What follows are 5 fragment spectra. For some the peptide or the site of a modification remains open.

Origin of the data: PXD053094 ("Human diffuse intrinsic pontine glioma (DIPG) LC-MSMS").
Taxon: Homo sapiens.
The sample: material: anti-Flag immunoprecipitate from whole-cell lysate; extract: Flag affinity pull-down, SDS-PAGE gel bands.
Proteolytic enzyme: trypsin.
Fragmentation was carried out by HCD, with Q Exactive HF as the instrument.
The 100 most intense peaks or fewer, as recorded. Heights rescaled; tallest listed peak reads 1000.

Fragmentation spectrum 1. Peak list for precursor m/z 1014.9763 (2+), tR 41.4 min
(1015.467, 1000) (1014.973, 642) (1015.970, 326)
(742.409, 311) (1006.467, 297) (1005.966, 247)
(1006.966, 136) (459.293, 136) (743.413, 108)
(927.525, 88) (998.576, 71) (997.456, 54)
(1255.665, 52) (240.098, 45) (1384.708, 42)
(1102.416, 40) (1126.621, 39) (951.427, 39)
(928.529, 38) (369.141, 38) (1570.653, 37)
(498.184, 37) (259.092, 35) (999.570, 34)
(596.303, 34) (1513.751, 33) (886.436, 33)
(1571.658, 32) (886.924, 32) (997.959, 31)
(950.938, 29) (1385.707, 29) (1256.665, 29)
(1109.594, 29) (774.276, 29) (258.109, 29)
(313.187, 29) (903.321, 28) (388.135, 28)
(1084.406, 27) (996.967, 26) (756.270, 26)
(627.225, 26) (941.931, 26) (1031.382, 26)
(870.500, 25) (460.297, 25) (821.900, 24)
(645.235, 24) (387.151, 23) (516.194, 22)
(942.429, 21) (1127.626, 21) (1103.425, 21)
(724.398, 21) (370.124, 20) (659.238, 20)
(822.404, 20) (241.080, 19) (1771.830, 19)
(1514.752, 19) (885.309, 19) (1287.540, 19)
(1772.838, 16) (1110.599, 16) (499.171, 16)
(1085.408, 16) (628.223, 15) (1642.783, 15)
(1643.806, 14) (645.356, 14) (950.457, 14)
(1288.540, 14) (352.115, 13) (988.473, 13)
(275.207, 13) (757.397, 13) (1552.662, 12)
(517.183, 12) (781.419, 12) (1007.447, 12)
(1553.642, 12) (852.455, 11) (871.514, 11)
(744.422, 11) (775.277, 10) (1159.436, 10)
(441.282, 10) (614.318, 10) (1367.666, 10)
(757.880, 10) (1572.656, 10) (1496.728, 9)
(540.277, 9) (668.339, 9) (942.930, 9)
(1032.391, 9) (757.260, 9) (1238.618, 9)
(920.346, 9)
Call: EQEEEEEQAGKPGEPSKK - 99%
Modified residues: none
Mass error: +4.8 ppm
Backbone bonds with an ion: 14 of 17
Cleavage: one end was not made by the enzyme
Residues the ladder does not order: G13-E14, P15-S16
Assigned peaks: [(275.207, "y2"), (459.293, "y4"), (645.356, "y6"), (742.409, "y7"), (870.500, "y8"), (927.525, "y9"), (1126.621, "y11"), (1255.665, "y12"), (1384.708, "y13"), (1513.751, "y14"), (1642.783, "y15"), (821.900, "y15^2"), (1771.830, "y16"), (950.457, "y17^2"), (258.109, "b2"), (387.151, "b3"), (516.194, "b4"), (645.235, "b5"), (774.276, "b6"), (903.321, "b7"), (1031.382, "b8"), (1102.416, "b9"), (1159.436, "b10"), (1287.540, "b11"), (1570.653, "b14"), (441.282, "y4-H2O"), (724.398, "y7-H2O"), (1109.594, "y11-NH3"), (1367.666, "y13-NH3"), (1496.728, "y14-NH3"), (240.098, "b2-H2O"), (241.080, "b2-NH3"), (369.141, "b3-H2O"), (370.124, "b3-NH3"), (498.184, "b4-H2O"), (499.171, "b4-NH3"), (627.225, "b5-H2O"), (756.270, "b6-H2O"), (757.260, "b6-NH3"), (885.309, "b7-H2O"), (1084.406, "b9-H2O"), (1005.966, "precursor-H2O^2"), (1014.973, "precursor^2"), (259.092, "int(EE)"), (313.187, "int(PSK)"), (388.135, "int(EEE)"), (596.303, "int(PGEPSK)"), (460.297, "y4 iso1"), (628.223, "b5-H2O iso1"), (743.413, "y7 iso1"), (744.422, "y7 iso2"), (775.277, "b6 iso1"), (822.404, "y15^2 iso1"), (928.529, "y9 iso1"), (1006.467, "precursor-H2O^2 iso1"), (1006.966, "precursor-H2O^2 iso2"), (1015.467, "precursor^2 iso1"), (1015.970, "precursor^2 iso2"), (1032.391, "b8 iso1"), (1085.408, "b9-H2O iso1"), (1103.425, "b9 iso1"), (1110.599, "y11-NH3 iso1"), (1127.626, "y11 iso1"), (1256.665, "y12 iso1"), (1288.540, "b11 iso1"), (1385.707, "y13 iso1"), (1514.752, "y14 iso1"), (1571.658, "b14 iso1"), (1572.656, "b14 iso2"), (1772.838, "y16 iso1")]

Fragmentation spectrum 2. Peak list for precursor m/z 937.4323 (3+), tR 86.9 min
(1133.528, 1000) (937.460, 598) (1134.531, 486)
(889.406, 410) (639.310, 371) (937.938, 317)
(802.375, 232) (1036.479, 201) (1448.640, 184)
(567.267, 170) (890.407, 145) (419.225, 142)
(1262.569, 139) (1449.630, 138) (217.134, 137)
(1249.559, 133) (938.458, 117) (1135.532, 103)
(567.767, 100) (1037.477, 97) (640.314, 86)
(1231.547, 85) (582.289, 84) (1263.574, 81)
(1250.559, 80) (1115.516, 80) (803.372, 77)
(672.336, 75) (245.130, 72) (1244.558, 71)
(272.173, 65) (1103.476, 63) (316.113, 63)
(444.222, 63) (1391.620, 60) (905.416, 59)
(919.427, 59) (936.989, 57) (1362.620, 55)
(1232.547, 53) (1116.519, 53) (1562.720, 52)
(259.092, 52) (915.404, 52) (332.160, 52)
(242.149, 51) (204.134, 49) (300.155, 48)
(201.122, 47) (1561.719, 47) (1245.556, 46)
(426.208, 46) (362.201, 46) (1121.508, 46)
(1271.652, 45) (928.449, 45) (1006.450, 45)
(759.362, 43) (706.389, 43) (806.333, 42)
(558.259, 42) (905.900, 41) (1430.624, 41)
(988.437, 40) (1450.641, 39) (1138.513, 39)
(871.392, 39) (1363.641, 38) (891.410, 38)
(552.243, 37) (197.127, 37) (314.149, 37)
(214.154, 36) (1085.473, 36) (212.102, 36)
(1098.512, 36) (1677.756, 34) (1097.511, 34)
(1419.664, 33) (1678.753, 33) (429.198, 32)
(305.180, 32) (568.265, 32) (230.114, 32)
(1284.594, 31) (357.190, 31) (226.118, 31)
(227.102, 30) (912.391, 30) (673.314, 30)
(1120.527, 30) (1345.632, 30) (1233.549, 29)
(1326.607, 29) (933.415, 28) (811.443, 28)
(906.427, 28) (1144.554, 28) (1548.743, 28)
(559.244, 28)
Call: IGWSLDSC(pam)STQLGEEPFSYGYGGTGK - 90%
Modified residues: propionamide on C8
Mass error: +7.4 ppm
Backbone bonds with an ion: 20 of 25
Residues the ladder does not order: I1-W3, L5-D6, S9-T10, G25-K26
Assigned peaks: [(204.134, "y2"), (305.180, "y3"), (362.201, "y4"), (419.225, "y5"), (582.289, "y6"), (639.310, "y7"), (802.375, "y8"), (889.406, "y9"), (1036.479, "y10"), (1133.528, "y11"), (567.267, "y11^2"), (1262.569, "y12"), (1391.620, "y13"), (1448.640, "y14"), (1561.719, "y15"), (357.190, "b3"), (444.222, "b4"), (672.336, "b6"), (759.362, "b7"), (933.415, "b8"), (1121.508, "b10"), (1249.559, "b11"), (1362.620, "b12"), (1419.664, "b13"), (1677.756, "b15"), (871.392, "y9-H2O"), (1115.516, "y11-H2O"), (558.259, "y11-H2O^2"), (1244.558, "y12-H2O"), (1430.624, "y14-H2O"), (426.208, "b4-H2O"), (915.404, "b8-H2O"), (1103.476, "b10-H2O"), (1231.547, "b11-H2O"), (1345.632, "b12-NH3"), (905.416, "a8"), (201.122, "int(SL)"), (212.102, "int(TQ-H2O)"), (214.154, "int(QL-CO)"), (217.134, "int(PF-CO)"), (227.102, "int(EP)"), (230.114, "int(TQ)"), (242.149, "int(QL)"), (245.130, "int(PF)"), (259.092, "int(EE)"), (300.155, "int(LGE)"), (314.149, "int(PFS-H2O)"), (316.113, "int(GEE)"), (332.160, "int(PFS)"), (429.198, "int(LGEE)"), (552.243, "int(PFSYG)"), (567.767, "y11^2 iso1"), (568.265, "y11^2 iso2"), (640.314, "y7 iso1"), (803.372, "y8 iso1"), (890.407, "y9 iso1"), (891.410, "y9 iso2"), (906.427, "a8 iso1"), (1037.477, "y10 iso1"), (1116.519, "y11-H2O iso1"), (1134.531, "y11 iso1"), (1135.532, "y11 iso2"), (1232.547, "b11-H2O iso1"), (1233.549, "b11-H2O iso2"), (1245.556, "y12-H2O iso1"), (1250.559, "b11 iso1"), (1263.574, "y12 iso1"), (1562.720, "y15 iso1"), (1678.753, "b15 iso1")]

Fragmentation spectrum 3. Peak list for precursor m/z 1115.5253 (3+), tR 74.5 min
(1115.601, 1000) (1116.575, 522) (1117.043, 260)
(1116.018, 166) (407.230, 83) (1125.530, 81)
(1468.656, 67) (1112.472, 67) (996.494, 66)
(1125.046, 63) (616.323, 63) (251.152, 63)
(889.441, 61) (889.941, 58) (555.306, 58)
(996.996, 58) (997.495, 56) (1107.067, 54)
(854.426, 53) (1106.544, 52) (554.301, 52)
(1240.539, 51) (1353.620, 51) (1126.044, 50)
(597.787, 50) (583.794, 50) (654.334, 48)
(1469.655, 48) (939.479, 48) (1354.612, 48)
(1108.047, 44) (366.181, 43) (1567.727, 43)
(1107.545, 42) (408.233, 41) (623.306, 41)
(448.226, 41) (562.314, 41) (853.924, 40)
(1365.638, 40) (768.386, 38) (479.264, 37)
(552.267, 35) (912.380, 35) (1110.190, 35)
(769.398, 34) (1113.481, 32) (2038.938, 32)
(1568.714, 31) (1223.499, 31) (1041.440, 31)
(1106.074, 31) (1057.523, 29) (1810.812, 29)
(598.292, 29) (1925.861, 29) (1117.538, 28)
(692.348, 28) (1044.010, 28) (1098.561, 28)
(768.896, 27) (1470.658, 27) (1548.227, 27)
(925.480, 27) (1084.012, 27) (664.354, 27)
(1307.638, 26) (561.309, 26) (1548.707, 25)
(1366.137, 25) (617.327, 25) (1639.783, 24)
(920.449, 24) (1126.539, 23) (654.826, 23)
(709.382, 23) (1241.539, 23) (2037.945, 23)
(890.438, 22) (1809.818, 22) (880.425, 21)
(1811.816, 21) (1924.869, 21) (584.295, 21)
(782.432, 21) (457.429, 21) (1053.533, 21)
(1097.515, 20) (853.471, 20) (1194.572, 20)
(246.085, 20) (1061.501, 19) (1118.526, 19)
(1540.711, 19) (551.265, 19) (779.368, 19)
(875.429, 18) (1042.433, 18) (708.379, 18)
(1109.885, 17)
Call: no reliable match

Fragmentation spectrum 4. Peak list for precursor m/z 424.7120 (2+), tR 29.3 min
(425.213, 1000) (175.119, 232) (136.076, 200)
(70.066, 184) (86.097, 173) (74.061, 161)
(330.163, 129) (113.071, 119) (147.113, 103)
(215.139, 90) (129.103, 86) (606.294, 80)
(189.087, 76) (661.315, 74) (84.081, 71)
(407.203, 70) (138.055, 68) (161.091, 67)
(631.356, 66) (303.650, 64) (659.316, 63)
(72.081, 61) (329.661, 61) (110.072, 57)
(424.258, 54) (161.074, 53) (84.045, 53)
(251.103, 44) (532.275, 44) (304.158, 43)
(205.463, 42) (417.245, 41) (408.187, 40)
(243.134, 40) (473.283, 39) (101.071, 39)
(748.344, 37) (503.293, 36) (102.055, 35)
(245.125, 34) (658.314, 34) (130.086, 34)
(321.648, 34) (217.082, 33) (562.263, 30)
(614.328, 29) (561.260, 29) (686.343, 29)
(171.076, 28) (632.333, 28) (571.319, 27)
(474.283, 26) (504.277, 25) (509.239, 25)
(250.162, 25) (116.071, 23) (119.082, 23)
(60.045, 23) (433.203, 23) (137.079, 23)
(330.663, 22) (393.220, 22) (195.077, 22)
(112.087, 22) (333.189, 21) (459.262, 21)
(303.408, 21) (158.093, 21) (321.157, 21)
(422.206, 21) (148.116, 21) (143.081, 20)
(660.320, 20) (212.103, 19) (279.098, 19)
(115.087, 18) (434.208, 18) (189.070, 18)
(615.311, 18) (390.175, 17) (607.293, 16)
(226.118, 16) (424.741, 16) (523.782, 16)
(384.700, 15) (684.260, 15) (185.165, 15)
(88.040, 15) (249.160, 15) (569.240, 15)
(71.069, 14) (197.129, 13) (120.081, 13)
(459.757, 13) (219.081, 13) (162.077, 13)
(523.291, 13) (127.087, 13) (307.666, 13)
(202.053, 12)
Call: LEPSTC(pam)K - 75%; or another sequence or form - 25%
Assigned peaks: [(147.113, "y1"), (321.157, "y2"), (422.206, "y3"), (509.239, "y4"), (606.294, "y5"), (303.650, "y5^2"), (243.134, "b2"), (129.103, "y1-H2O"), (130.086, "y1-NH3"), (215.139, "a2"), (60.045, "imm S"), (70.066, "imm P"), (74.061, "imm T"), (84.045, "imm E-H2O"), (84.081, "imm K-NH3"), (86.097, "imm L/I"), (102.055, "imm E"), (71.069, "imm P iso1"), (148.116, "y1 iso1"), (607.293, "y5 iso1")]

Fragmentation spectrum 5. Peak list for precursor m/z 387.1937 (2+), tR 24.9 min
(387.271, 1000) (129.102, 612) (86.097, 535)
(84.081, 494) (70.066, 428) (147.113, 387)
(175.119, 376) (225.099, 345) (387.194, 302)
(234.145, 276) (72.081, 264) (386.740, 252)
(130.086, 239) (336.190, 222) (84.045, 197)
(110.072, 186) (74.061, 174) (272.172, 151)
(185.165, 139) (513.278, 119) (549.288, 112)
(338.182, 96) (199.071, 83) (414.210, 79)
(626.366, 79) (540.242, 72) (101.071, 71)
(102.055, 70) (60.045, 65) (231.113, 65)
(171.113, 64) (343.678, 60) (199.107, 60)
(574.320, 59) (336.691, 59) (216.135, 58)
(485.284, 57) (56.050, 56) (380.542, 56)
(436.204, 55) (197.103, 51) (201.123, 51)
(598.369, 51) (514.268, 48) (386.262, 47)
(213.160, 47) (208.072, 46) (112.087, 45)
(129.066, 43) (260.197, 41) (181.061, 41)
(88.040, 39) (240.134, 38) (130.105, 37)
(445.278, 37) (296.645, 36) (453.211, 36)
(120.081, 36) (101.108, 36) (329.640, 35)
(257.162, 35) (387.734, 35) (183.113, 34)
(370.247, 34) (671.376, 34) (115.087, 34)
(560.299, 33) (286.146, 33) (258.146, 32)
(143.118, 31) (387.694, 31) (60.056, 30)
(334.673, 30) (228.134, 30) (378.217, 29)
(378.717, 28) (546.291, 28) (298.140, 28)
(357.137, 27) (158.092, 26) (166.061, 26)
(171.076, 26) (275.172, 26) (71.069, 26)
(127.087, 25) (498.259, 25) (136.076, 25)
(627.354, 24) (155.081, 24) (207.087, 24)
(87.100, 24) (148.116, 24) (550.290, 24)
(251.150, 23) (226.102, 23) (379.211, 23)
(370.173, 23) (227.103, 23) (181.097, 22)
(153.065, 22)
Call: SHLSDSK - 99%
Modified residues: none
Mass error: +1.7 ppm
Backbone bonds with an ion: 5 of 6
Cleavage: one end was not made by the enzyme
Residues the ladder does not order: S4-D5
Assigned peaks: [(147.113, "y1"), (234.145, "y2"), (436.204, "y4"), (549.288, "y5"), (343.678, "y6^2"), (225.099, "b2"), (338.182, "b3"), (540.242, "b5"), (129.102, "y1-H2O"), (130.086, "y1-NH3"), (216.135, "y2-H2O"), (334.673, "y6-H2O^2"), (207.087, "b2-H2O"), (60.045, "a1"), (197.103, "a2"), (387.194, "precursor^2"), (453.211, "int(HLSD)"), (84.081, "imm K-NH3"), (86.097, "imm L/I"), (88.040, "imm D"), (101.108, "imm K"), (110.072, "imm H"), (87.100, "imm L/I iso1"), (130.105, "y1-H2O iso1"), (148.116, "y1 iso1"), (226.102, "b2 iso1"), (387.694, "precursor^2 iso1"), (550.290, "y5 iso1")]